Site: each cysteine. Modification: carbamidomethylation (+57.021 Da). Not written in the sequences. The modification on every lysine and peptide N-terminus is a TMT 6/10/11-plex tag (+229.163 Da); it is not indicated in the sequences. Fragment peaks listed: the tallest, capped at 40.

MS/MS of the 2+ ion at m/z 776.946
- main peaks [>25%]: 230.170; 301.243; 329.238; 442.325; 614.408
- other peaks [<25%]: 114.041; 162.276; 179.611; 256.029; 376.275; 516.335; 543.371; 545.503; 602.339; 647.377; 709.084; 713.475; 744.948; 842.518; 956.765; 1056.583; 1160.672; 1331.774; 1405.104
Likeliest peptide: VLTAVEM[Oxidation]GMK [low, 55%]; alternatively VLTAVEMGM[Oxidation]K [low, 40%]
Source protein: Serine/threonine-protein kinase RIO2 (RIOK2, Q9BVS4)
Residues: 19-28
Observed mass: 1551.877 Da
Peak annotations, taking the likeliest candidate:
mz,ion
230.170,tag ion
301.243,a1
329.238,b1
376.275,y1
442.325,b2
543.371,b3
614.408,b4
647.377,y4-CH4SO
713.475,b5
744.948,precursor-CH4SO^2+
842.518,b6

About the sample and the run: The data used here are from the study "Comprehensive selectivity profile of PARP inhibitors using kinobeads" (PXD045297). Taxon: Homo sapiens. Experimental condition: material: lysate mix of HEK293, K-562, HepG2 cells and placenta; method: kinobeads pull-down, TMT labelled. Protein digestion was performed with trypsin.